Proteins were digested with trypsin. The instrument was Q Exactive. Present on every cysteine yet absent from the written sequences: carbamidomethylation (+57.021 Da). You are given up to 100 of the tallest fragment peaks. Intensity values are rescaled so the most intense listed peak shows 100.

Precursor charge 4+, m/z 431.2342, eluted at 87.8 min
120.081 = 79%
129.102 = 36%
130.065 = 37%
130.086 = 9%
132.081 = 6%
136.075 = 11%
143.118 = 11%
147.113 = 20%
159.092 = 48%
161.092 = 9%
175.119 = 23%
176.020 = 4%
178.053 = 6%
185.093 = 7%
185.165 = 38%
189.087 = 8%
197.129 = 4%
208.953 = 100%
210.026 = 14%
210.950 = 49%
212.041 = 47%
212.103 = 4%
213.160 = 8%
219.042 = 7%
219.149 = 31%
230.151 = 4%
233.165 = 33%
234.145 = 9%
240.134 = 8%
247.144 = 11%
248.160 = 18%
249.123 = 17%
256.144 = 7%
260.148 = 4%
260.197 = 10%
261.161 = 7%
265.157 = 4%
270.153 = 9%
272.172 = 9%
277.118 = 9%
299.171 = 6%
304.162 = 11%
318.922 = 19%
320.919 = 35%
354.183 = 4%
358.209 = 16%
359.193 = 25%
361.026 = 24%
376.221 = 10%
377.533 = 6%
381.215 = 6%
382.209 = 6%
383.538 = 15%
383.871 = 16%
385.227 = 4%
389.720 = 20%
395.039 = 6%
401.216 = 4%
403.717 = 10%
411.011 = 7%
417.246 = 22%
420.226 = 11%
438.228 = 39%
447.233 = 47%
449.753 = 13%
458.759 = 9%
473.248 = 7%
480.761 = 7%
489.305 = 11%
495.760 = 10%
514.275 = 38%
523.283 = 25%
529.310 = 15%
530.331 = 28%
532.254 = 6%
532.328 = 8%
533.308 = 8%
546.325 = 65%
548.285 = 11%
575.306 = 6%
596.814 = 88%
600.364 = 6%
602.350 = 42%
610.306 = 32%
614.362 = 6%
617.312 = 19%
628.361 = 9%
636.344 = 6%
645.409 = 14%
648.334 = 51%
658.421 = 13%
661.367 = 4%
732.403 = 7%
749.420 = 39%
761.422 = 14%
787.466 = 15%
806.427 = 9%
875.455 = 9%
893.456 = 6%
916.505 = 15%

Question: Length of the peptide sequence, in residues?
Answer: The peptide is 16 residues long.

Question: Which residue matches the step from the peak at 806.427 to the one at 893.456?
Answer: Gap 87.029: serine (S), residue mass 87.032.

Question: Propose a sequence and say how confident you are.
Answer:
- TSAGRHPVSPWGLQTK | 99%

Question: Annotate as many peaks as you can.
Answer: {"y1-18": 129.10, "y1-17": 130.09, "y1": 147.11, "W immonium": 159.09, "a2": 161.09, "b2": 189.09, "y2-18": 230.15, "y2": 248.16, "internal-GLQ": 299.17, "b7(2+)": 354.18, "y3-18": 358.21, "y3-17": 359.19, "y3": 376.22, "internal-PVSP": 381.22, "b8(2+)": 403.72, "b9-18(2+)": 438.23, "b9(2+)": 447.23, "b5": 473.25, "y4": 489.31, "b10(2+)": 495.76, "y5": 546.33, "b6": 610.31, "b12(2+)": 617.31, "y6": 732.40, "b8": 806.43, "b9-18": 875.46, "b9": 893.46}
Probably mixed in: VIDLWSK/2 at m/z 430.75, with b2 213.16, y2 234.15, y3 420.23, y4 533.31, y5 648.33, y6 761.42